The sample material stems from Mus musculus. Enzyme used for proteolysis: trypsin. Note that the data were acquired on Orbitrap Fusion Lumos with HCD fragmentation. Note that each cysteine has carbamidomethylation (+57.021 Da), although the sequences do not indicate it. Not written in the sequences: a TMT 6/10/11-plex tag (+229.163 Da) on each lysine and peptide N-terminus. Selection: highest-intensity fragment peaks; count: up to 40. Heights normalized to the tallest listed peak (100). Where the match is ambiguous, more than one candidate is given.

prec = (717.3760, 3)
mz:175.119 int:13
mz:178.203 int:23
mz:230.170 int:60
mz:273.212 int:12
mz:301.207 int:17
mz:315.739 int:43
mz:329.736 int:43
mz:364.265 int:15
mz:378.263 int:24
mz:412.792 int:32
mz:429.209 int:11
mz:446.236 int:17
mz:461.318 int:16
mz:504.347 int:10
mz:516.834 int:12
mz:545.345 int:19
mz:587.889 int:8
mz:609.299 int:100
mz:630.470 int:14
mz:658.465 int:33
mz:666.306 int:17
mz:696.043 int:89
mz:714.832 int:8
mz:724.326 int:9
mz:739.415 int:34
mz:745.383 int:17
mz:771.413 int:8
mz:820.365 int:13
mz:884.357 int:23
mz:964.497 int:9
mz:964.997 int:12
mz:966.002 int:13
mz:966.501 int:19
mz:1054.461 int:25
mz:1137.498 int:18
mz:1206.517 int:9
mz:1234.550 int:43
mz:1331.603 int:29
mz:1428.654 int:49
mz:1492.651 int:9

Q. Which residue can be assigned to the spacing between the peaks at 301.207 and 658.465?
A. Difference 357.258, in line with lysine (K) with a TMT 6/10/11-plex tag (residue mass 357.258).

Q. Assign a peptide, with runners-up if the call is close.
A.
* AKPPPM(+15.99)GLCDYPSSR: 95%

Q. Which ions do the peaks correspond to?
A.
- 175.119: y1
- 446.236: y4
- 609.299: y5
- 724.326: y6
- 884.357: y7
- 1054.461: y9
- 1492.651: y13
- 301.207: b1
- 658.465: b2
- 329.736: b2++
- 378.263: b3++
- 771.413: b10++
- 429.209: y4-NH3
- 1137.498: y10-CH4SO
- 1234.550: y11-CH4SO
- 1331.603: y12-CH4SO
- 1428.654: y13-CH4SO
- 273.212: a1
- 630.470: a2
- 696.043: p-CH4SO+++
- 230.170: whole tag

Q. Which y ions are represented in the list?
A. y1, y4, y5, y6, y7, y9 and y13.

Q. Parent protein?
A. Tubulin--tyrosine ligase-like protein 12 (Ttll12, Q3UDE2), residues 559 to 573.

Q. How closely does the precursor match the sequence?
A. The computed m/z is 717.3761; the error is therefore -0.2 ppm.

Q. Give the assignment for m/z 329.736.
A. m/z 329.736 is due to b2++, that is, the first 2 residues (AK), charge 2+.